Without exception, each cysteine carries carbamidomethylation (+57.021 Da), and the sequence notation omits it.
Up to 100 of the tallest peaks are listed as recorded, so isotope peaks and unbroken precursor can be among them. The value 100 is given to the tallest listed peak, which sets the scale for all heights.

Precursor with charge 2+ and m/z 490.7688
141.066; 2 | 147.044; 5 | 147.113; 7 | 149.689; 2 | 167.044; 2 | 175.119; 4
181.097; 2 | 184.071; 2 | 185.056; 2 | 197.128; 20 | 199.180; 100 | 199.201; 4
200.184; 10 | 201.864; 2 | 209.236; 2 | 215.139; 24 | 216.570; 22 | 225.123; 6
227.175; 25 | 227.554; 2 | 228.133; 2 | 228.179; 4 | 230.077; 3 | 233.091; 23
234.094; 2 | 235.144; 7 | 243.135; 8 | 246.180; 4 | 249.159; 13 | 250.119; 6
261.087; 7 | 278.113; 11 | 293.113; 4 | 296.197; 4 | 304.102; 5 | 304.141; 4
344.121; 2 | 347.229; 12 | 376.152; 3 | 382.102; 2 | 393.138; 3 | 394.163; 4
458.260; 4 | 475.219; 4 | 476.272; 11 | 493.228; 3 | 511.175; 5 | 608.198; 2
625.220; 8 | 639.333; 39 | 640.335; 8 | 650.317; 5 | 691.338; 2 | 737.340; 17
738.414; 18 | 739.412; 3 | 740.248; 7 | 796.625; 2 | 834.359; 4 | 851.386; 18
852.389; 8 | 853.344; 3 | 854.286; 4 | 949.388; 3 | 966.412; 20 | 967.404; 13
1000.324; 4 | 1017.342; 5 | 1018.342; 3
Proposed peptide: ELVYETVK
Confidence: 0.99
Competing matches: nothing close
Mods: none
Elemental formula: C45H73N9O15
Calculated monoisotopic mass: 979.5226 Da
Precursor mass error: +0.4 ppm
Explained intensity: 26%
Backbone bonds with an ion: 6 of 7
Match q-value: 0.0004
Protein match: Follitropin subunit beta (FSHB, P04837)
Position in protein: 73-80
Protein's organism: Bos taurus
Residues the ladder does not order: E1-L2
Interpreted peaks: 147.113 y1, 215.139 a2, 225.123 b2-H2O, 243.135 b2, 246.180 y2, 347.229 y3, 376.152 int YET-H2O, 394.163 int YET, 458.260 y4-H2O, 476.272 y4, 493.228 int VYET, 639.333 y5, 640.335 y5 isotope, 738.414 y6, 739.412 y6 isotope

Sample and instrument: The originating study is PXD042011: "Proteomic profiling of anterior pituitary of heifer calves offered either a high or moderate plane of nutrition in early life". Sample: Bos taurus. The study asks how an enhanced plane of nutrition in early life affects the anterior pituitary proteome of heifer calves. Calves were fed a high or moderate plane of nutrition from 3 to 21 weeks of age. Anterior pituitary tissue was then harvested for label-free proteomics. Sample conditions: material: anterior pituitary; time: 21 weeks of age. Proteins were digested with trypsin. Acquisition: HCD on Q Exactive HF.